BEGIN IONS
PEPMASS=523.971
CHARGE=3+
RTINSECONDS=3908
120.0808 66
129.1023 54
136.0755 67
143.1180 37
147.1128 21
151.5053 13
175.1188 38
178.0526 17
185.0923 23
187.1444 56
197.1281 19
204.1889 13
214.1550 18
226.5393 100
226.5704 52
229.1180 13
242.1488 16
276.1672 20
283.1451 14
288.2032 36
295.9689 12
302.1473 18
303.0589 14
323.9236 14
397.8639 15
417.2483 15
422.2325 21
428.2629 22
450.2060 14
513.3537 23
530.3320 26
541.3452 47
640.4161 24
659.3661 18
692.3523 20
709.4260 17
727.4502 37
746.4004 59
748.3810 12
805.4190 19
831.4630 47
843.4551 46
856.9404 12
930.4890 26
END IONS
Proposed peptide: GRITIVSPSELEIR
P(correct): 99%
PTMs: none
Bond coverage: 10 of 13
Protein's organism: Fervidobacterium changbaicum
Residues the ladder does not order: G1-T4
Peak identities:
- y1, 175.1188
- y2, 288.2032
- y3, 417.2483
- y7++, 422.2325
- b4, 428.2629
- a5, 513.3537
- y4, 530.3320
- b5, 541.3452
- b6, 640.4161
- y5, 659.3661
- b7-H2O, 709.4260
- b7, 727.4502
- y6, 746.4004
- y7, 843.4551
- y8, 930.4890

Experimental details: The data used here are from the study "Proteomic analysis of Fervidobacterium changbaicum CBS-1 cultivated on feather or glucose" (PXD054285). Sample: Fervidobacterium changbaicum. Experimental condition: strain: CBS-1; genome: CP026721. The digesting enzyme was trypsin. MS used: Orbitrap Exploris 480.